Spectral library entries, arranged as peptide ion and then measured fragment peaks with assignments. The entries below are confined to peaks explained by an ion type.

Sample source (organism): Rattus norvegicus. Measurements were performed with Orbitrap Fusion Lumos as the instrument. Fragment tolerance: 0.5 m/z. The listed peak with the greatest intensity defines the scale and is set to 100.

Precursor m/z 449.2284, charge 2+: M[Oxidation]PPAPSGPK
-----
> 129.07: 100 y1-H2O
> 147.06: 22 y1
> 217.09: 29 a2
> 226.11: 30 y2-H2O
> 244.12: 68 y2
> 301.05: 21 y3
> 327.24: 22 y7²⁺
> 371.11: 13 y4-NH3
> 485.21: 65 y5
> 486.26: 19 y5 isotope
> 556.19: 33 y6
> 557.07: 14 y6 isotope
> 653.23: 37 y7
-----
Estimated confidence: 0.99

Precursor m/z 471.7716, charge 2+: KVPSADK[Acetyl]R
-----
> 157.07: 20 y1-H2O
> 175.10: 52 y1
> 211.09: 8 b2-NH3
> 228.11: 70 b2
> 242.12: 7 b5²⁺
> 328.10: 8 y2-NH3
> 345.16: 68 y2
> 460.18: 20 y3
> 531.30: 91 y4
> 532.20: 28 y4 isotope
> 715.35: 100 y6
> 716.35: 53 y6 isotope
> 814.38: 9 y7
-----
Estimated confidence: 0.99